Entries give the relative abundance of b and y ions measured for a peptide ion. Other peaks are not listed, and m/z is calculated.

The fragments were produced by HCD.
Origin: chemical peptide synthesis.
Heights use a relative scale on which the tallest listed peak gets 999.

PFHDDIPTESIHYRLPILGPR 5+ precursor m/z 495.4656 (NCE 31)
175.119 86 y1
191.597 24 b3^2
245.128 29 b2
249.111 67 b4^2
272.172 40 y2
306.624 858 b5^2
329.193 103 y3
363.166 36 b6^2
382.187 85 b3
407.912 102 y10^3
442.277 148 y4
461.303 34 y8^2
474.617 46 y12^3
497.214 85 b4
517.632 29 y13^3
542.835 167 y9^2
551.314 182 y14^3
583.665 999 y15^3
611.364 279 y10^2
612.241 718 b5
652.414 50 y6
667.906 48 y11^2
711.422 313 y12^2
725.325 69 b6
775.944 360 y13^2
826.468 516 y14^2
874.994 42 y15^2

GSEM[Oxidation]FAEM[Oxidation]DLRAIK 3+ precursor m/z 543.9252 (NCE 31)
145.061 185 b2
147.113 293 y1
244.171 18 y4^2
260.197 46 y2
274.103 74 b3
300.713 300 y5^2
331.234 41 y3
358.227 18 y6^2
421.139 38 b4
431.744 103 y7^2
487.335 43 y4
496.266 222 y8^2
531.784 612 y9^2
600.419 107 y5
605.318 999 y10^2
678.836 470 y11^2
715.446 72 y6
743.357 217 y12^2
862.482 73 y7
991.524 47 y8
1062.561 43 y9
1209.630 22 y10

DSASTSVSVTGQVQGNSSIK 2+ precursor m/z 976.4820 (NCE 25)
147.113 42 y1
347.229 69 y3
434.261 107 y4
605.325 129 y6
648.284 82 b7
733.384 234 y7
832.452 233 y8
960.511 121 y9
1017.532 472 y10
1118.580 949 y11
1120.512 78 b12
1217.648 202 y12
1219.580 89 b13
1304.680 999 y13
1403.749 173 y14
1490.781 201 y15
1591.829 75 y16

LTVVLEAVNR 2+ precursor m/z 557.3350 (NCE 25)
175.119 22 y1
215.139 316 b2
289.162 80 y2
314.207 188 b3
351.201 44 y6^2
388.230 131 y3
400.735 24 y7^2
413.276 240 b4
450.269 118 y8^2
459.267 271 y4
500.793 18 y9^2
526.360 67 b5
588.310 646 y5
655.403 24 b6
701.394 999 y6
726.440 22 b7
800.462 738 y7
825.508 6 b8
899.531 510 y8
1000.579 81 y9

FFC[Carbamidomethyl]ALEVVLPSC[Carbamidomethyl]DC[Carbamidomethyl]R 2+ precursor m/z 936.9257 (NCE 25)
295.144 22 b2
335.150 219 y2
455.175 59 b3
526.212 84 b4
639.296 72 b5
768.339 168 b6
794.292 999 y6
867.407 239 b7
907.376 462 y7
966.475 270 b8
1006.444 407 y8
1079.559 106 b9
1105.513 260 y9
1234.555 269 y10
1347.640 82 y11
1418.677 58 y12

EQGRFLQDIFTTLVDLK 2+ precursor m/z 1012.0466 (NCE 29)
147.113 999 y1
260.197 929 y2
375.224 481 y3
474.292 200 y4
544.280 163 b9^2
617.814 267 b10^2
859.442 357 b7
882.452 417 b15^2
936.540 189 y8
947.525 715 y16^2
974.469 814 b8
1049.624 219 y9
1087.553 482 b9
1164.651 198 y10
1234.621 268 b10
1292.710 241 y11
1648.869 397 b14
1763.896 721 b15
1876.980 184 b16

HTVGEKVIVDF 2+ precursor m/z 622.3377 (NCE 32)
166.086 999 y1
239.114 734 b2
281.113 471 y2
376.208 409 b7^2
432.751 360 b8^2
524.246 246 b5
539.798 313 b10^2
652.341 348 b6
751.410 259 b7
864.494 313 b8
906.493 108 y8
1005.562 100 y9
1106.609 139 y10

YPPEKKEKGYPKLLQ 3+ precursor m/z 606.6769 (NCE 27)
147.076 115 y1
260.160 43 y2
261.123 203 b2
299.700 3 y5^2
358.176 4 b3
373.245 8 y3
473.790 16 y8^2
487.219 6 b4
500.777 31 b8^2
529.287 24 b9^2
538.311 5 y9^2
598.392 78 y5
602.358 10 y10^2
610.819 23 b10^2
615.314 4 b5
666.406 45 y11^2
723.393 13 b12^2
730.927 18 y12^2
743.409 4 b6
761.456 15 y6
779.454 999 y13^2
818.477 39 y7
827.980 108 y14^2
836.477 72 b14^2
946.572 12 y8
1057.568 8 b9
1075.615 9 y9
1203.710 6 y10

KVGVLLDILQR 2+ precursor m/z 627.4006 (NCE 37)
175.119 297 y1
228.171 120 b2
285.192 52 b3
303.178 70 y2
379.232 16 y6^2
384.261 60 b4
416.262 94 y3
497.345 38 b5
529.346 732 y4
610.429 13 b6
644.373 259 y5
725.456 37 b7
757.457 341 y6
838.540 14 b8
870.541 516 y7
951.624 8 b9
969.609 94 y8
1026.631 999 y9
1125.699 361 y10

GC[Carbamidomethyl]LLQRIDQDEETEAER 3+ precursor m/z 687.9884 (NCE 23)
175.119 37 y1
218.059 489 b2
303.148 37 y5^2
304.162 44 y2
331.143 353 b3
364.697 49 b6^2
367.669 5 y6^2
375.199 95 y3
421.239 37 b7^2
432.191 14 y7^2
444.228 131 b4
478.753 87 b8^2
489.704 15 y8^2
504.241 126 y4
542.782 105 b9^2
553.733 78 y9^2
572.286 39 b5
600.296 155 b10^2
605.289 331 y5
611.247 56 y10^2
664.817 210 b11^2
667.789 31 y11^2
728.387 72 b6
729.338 161 b12^2
734.332 302 y6
745.840 257 y12^2
779.862 56 b13^2
809.869 621 y13^2
841.471 97 b7
844.383 41 b14^2
863.374 153 y7
866.411 982 y14^2
879.902 15 b15^2
922.953 999 y15^2
944.423 17 b16^2
956.498 93 b8
978.401 183 y8
1084.557 29 b9
1106.460 54 y9
1199.584 22 b10
1221.487 77 y10
1328.626 9 b11
1334.571 5 y11

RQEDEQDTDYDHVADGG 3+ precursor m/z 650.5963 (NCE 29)
133.061 553 y2
248.088 250 y3
265.122 46 b4^2
285.167 276 b2
319.125 25 y4
329.643 132 b5^2
393.672 78 b6^2
414.210 319 b3
417.175 51 y8^2
418.193 44 y5
451.186 96 b7^2
501.710 122 b8^2
529.237 910 b4
555.252 146 y6
559.223 36 b9^2
658.279 999 b5
670.279 160 y7
766.798 541 b12^2
786.338 485 b6
816.332 369 b13^2
833.342 294 y8
851.851 219 b14^2
901.365 615 b7
909.364 483 b15^2
937.875 57 b16^2
948.369 331 y9
1002.412 54 b8
1049.417 174 y10
1117.439 188 b9
1164.444 169 y11
1280.503 32 b10
1395.530 171 b11

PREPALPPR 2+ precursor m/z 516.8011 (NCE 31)
175.119 999 y1
254.161 336 b2
369.224 266 y3
383.204 168 b3
650.398 741 y6
664.378 675 b6
779.441 450 y7

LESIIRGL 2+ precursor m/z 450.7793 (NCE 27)
132.102 12 y1
189.123 6 y2
243.134 308 b2
329.716 3 y6^2
330.166 43 b3
345.224 45 y3
356.721 4 b6^2
385.232 3 b7^2
394.237 4 y7^2
443.250 7 b4
458.309 141 y4
571.393 76 y5
658.425 999 y6
712.435 9 b6
769.457 78 b7
787.467 212 y7